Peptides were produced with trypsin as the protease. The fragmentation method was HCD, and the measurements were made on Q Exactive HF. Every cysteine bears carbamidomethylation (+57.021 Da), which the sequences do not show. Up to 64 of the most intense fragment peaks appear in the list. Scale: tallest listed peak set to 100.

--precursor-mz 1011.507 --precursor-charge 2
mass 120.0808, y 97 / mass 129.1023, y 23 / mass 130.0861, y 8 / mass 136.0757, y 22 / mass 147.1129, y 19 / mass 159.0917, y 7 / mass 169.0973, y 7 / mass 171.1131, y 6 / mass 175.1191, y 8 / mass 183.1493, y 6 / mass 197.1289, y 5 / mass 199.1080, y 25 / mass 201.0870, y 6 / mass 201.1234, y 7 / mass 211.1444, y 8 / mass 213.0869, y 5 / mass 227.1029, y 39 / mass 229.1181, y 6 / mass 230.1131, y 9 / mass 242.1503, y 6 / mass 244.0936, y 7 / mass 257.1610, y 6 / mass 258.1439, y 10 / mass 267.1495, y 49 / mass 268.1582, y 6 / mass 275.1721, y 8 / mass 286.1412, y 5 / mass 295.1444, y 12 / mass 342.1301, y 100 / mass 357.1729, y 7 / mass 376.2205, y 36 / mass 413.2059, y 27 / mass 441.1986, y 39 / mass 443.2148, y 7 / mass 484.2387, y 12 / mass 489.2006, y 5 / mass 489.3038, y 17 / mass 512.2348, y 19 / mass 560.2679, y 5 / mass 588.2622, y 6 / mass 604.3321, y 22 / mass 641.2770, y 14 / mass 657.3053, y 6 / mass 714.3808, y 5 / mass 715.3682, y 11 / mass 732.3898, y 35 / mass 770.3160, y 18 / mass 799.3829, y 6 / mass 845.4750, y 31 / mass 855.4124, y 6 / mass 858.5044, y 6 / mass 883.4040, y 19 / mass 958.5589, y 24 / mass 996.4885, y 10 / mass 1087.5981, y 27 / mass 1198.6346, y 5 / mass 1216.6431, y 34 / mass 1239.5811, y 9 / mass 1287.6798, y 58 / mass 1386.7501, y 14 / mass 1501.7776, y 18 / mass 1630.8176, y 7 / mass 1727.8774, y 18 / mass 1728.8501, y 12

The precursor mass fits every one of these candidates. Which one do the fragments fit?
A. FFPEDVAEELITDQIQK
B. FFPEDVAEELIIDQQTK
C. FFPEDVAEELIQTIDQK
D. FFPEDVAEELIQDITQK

D = FFPEDVAEELIQDITQK. How many b and y ions match? 13 for A, 13 for B, 14 for C and 16 for D.

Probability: 0.99
What each peak is: 342.13 internal PED, 120.08 imm(F), 1287.68 y11, 267.15 a2, 227.10 internal PE, 441.20 internal PEDV, 376.22 y3, 732.39 y6, 1216.64 y10, 845.48 y7, 1087.60 y9, 199.11 internal PE-CO, 958.56 y8, 129.10 y1-H2O, 604.33 y5, 512.23 internal PEDVA, 147.11 y1, 1727.88 y15, 1501.78 y13, 489.30 y4, 1386.75 y12, 641.28 internal PEDVAE, 295.14 b2, 715.37 y6-NH3, 258.14 y2-NH3, 230.11 internal TQ, 275.17 y2, 130.09 y1-NH3, 443.21 internal AEEL, 1630.82 y14, 201.12 internal DI-CO, 244.09 internal QD, 201.09 internal AE, 242.15 internal IQ, 257.16 y2-H2O, 171.11 internal VA, 229.12 internal DI, 1198.63 y10-H2O, 489.20 internal FPED, 714.38 y6-H2O, 286.14 internal DVA